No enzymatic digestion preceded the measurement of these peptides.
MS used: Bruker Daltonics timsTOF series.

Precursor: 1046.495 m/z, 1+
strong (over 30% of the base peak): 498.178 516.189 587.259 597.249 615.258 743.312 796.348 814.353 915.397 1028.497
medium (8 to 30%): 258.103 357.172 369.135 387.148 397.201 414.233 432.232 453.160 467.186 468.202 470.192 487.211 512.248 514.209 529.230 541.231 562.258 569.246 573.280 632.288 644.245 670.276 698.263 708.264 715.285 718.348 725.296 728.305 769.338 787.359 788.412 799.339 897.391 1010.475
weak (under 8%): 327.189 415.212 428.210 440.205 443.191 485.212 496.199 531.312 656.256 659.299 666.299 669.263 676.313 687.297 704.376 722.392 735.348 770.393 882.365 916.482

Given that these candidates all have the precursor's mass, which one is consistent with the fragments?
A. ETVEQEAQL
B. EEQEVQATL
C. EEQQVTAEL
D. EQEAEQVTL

Answer: B
The matched b and y ions number 3 for A, 8 for B, 3 for C and 5 for D.

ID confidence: high, 99%
Matched peaks:
- int(EQ), 258.103
- int(QEV), 357.172
- b3, 387.148
- y4-H2O, 414.233
- y4-NH3, 415.212
- int(EVQA), 428.210
- b4-H2O, 498.178
- b4, 516.189
- y5, 531.312
- a5, 587.259
- b5-H2O, 597.249
- b5, 615.258
- b6-H2O, 725.296
- b6, 743.312
- y7-H2O, 770.393
- y7, 788.412
- b7-H2O, 796.348
- b7, 814.353
- b8-H2O, 897.391
- b8, 915.397